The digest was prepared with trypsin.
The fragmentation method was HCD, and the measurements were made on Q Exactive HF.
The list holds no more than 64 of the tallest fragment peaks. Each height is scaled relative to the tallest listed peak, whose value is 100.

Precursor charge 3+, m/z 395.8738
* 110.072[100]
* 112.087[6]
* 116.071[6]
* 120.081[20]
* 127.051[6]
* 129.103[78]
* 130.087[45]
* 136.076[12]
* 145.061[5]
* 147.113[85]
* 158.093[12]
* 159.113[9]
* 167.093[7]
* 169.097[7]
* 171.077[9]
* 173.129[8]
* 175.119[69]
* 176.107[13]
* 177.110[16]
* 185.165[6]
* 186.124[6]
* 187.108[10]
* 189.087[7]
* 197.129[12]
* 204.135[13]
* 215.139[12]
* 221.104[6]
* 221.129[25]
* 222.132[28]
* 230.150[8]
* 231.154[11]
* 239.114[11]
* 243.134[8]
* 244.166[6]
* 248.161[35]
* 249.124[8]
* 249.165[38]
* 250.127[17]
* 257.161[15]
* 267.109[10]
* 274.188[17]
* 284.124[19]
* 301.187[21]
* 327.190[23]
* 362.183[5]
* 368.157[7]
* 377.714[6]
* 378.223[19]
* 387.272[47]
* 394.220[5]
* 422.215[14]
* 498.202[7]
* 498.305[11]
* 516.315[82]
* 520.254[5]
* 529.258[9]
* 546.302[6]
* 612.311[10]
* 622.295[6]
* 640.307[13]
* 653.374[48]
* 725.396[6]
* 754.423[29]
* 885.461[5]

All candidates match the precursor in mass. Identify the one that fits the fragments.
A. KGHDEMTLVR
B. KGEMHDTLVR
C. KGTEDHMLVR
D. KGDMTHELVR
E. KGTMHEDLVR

It's D: KGDMTHELVR.

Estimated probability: 99%
Peaks accounted for:
175.12 y1
274.19 y2
387.27 y3
516.32 y4
653.37 y5
327.19 y5(2+)
754.42 y6
377.71 y6(2+)
885.46 y7
529.26 y9(2+)
186.12 b2
158.09 y1-17
257.16 y2-17
498.31 y4-18
520.25 y9-18(2+)
169.10 b2-17
284.12 b3-17
215.14 int. EL-28
221.10 int. TH-18
239.11 int. TH
243.13 int. EL
267.11 int. HE
368.16 int. THE
110.07 imm. H
112.09 imm. R-17